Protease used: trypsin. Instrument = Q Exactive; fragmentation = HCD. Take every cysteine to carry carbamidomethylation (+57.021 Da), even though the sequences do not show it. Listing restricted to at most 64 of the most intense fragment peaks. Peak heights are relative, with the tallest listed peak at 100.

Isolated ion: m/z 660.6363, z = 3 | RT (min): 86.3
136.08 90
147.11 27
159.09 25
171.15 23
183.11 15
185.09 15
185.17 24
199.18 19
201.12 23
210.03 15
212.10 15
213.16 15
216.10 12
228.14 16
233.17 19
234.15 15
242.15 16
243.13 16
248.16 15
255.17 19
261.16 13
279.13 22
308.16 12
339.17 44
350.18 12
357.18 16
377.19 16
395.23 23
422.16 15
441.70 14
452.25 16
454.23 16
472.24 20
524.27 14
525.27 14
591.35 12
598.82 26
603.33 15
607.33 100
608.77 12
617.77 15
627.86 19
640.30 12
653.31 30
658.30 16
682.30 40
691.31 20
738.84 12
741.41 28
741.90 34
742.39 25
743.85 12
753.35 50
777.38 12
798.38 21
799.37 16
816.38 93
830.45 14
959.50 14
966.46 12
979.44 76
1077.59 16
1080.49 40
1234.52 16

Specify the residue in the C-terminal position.
K, that is, lysine.

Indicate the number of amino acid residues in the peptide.
The peptide has 16 residues.

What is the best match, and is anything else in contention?
QTLEADNQTYYEEFTK
Certainty: confident, 99%
Next best: none

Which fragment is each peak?
136.08 imm(Y)
147.11 y1
212.10 b2-H2O
248.16 y2
395.23 y3
422.16 internal-YEE
454.23 b4-H2O
472.24 b4
524.27 y4
525.27 b5-H2O
640.30 b6-H2O
653.31 y5
658.30 b6
816.38 y6
979.44 y7
1080.49 y8

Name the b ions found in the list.
b4 and b6.

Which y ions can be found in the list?
y1, y2, y3, y4, y5, y6, y7 and y8.

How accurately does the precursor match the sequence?
Expected m/z 660.6338; deviation +3.8 ppm.

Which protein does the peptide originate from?
Ribosome biogenesis protein MAK21 (MAK21, Q12176), residues 251 to 266.